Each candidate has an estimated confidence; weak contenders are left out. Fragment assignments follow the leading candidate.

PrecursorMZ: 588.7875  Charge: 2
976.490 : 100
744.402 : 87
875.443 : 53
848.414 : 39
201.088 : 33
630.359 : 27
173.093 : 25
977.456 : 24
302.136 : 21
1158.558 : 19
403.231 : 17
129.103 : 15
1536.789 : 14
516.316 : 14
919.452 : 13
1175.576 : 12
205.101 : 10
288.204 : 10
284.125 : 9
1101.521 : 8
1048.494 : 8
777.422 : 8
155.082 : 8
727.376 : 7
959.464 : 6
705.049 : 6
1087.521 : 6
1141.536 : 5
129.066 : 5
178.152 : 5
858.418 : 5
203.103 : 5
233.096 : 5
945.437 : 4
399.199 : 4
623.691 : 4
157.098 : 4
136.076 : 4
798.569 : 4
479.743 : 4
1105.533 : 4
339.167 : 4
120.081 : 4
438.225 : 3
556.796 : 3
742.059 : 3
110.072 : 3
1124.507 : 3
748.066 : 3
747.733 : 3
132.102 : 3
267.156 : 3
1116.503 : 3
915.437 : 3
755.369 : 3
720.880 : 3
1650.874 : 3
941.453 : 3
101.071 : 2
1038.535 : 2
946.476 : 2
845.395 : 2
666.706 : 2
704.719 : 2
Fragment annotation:
  132.102 y1
  288.204 y2
  403.231 y3
  516.316 y4
  630.359 y5
  744.402 y6
  875.443 y7
  438.225 y7^2
  976.490 y8
  1105.533 y9
  201.088 b2
  302.136 b3
  727.376 y6-NH3
  858.418 y7-NH3
  959.464 y8-NH3
  479.743 y8-H2O^2
  1087.521 y9-H2O
  284.125 b3-H2O
  173.093 a2
  205.101 internal TM-CO
  233.096 internal TM
Possible identities:
1. AETMNNIDRL [high, 99%]
Elemental formula: C47H81N15O18S
Matched intensity: 62%
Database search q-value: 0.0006
Organism: Homo sapiens
Precursor neutral mass: 1175.560 Da
Residues whose order the peaks leave open: none

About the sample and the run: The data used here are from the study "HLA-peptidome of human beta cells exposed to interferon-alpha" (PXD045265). Source organism: Homo sapiens. HLA-I immunoprecipitation with W6/32 antibody, peptides eluted in 10% acetic acid, fractionated by RP-HPLC (odd/even pools), analysed on Ultimate 3000 RSLCnano with Fusion Lumos, C18 column, DDA, label-free. Recorded for this sample: strain: ECN90 beta-cell line; material: pancreatic beta cells; treatment: interferon-alpha; fraction: odd HPLC fractions pool. A protease was not used on the sample before the peptides were measured.